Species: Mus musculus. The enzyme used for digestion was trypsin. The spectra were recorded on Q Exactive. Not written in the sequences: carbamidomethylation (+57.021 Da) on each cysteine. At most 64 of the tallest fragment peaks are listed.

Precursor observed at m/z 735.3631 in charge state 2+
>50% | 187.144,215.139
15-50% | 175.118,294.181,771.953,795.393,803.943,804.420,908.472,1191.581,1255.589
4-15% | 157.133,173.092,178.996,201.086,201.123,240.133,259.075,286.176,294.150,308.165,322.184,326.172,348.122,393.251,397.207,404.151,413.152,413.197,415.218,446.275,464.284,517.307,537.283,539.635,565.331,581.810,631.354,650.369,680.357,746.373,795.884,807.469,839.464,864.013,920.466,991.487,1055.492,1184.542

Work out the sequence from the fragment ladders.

Taking the precursor at m/z 735.3631 with its charge of 2+, we get a neutral mass of 1468.712 Da.

y series from the C-terminal end, starting value H2O + H+ (19.018):
y2 294.181: +275.163 = maybe F + K; order not shown
y3 393.251: +99.070 = V
y4 464.284: +71.033 = A
y5 565.331: +101.047 = T
y6 680.357: +115.026 = D
y7 795.393: +115.036 = D
y8 908.472: +113.079 = L/I
y9 1055.492: +147.020 = M(+15.99)
y10 1184.542: +129.050 = E
y11 1255.589: +71.047 = A
From the final y ion to the full peptide (MH+): 214.13 = maybe L/I + T; order not shown

Reading the b ions from the N-terminus, with a proton (1.007) as the start:
b2 215.139: +214.132 = maybe L/I + T; order not shown
b3 286.176: +71.037 = A
b4 415.218: +129.042 = E

Sequence with mass gaps: (214.132 Da)AEM(ox)LDDTAV(275.163 Da). Mass does not tell L from I, so L stands for either.

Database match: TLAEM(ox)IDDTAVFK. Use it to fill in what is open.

TL weighs 214.132, for the gap of 214.132.
FK weighs 275.163, for the gap of 275.163.
The whole peptide comes to 1468.712 Da, against 1468.712 measured.

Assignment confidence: 0.99
Peaks accounted for: y2 +FK at 294.181, y3 +V at 393.251, y4 +A at 464.284, y5 +T at 565.331, y6 +D at 680.357, y7 +D at 795.393, y8 +I at 908.472, y9 +M(ox) at 1055.492, y10 +E at 1184.542, y11 +A at 1255.589, b2 +TL at 215.139, b3 +A at 286.176, b4 +E at 415.218, y4-H2O at 446.275, y11-CH4SO at 1191.581, b4-H2O at 397.207, a2 at 187.144, int TA at 173.092, int AE at 201.086, int AEM(ox) at 348.122